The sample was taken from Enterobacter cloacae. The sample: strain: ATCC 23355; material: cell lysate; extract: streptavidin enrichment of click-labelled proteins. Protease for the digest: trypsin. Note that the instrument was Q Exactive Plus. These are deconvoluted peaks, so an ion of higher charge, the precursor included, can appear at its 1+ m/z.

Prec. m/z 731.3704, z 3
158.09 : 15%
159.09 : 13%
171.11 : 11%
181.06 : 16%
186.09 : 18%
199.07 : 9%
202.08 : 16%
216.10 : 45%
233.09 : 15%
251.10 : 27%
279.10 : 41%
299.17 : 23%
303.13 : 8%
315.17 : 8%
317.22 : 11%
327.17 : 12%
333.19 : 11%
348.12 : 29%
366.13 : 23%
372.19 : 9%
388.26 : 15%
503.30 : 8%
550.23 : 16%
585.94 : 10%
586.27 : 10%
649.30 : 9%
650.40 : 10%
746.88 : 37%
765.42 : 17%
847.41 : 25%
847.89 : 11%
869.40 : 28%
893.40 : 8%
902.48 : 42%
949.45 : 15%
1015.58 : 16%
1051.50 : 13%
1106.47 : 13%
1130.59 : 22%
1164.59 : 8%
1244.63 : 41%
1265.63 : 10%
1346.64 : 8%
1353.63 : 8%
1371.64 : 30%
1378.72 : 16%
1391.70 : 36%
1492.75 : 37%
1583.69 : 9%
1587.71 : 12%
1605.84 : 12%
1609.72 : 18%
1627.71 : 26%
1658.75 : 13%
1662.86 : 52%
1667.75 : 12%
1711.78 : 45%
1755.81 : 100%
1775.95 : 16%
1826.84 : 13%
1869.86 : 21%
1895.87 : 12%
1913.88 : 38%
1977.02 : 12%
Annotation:
317.22: y3
388.26: y4
650.40: y6
765.42: y7
902.48: y8
1130.59: y10
1244.63: y11
1391.70: y12
1492.75: y13
746.88: y13 2+
1605.84: y14
1662.86: y15
1775.95: y16
1977.02: y18
216.10: b2
303.13: b3
199.07: b2-NH3
315.17: int(SNL)
372.19: int(SNLG)
Suggested sequence: SQSNLGITFNDLHDYVAGLK - 0.99
Molecular formula: C97H150N26O32
Theoretical neutral mass: 2191.0909 Da
Error: -0.7 ppm
Explained intensity: 34%
Protein: Glutamate--cysteine ligase (gshA, A0A7H8UE14)
Organism: Enterobacter cloacae
Neutral mass: 2191.089 Da
Residues the ladder does not order: S1-Q2, D11-L12, Y15-V16, G18-K20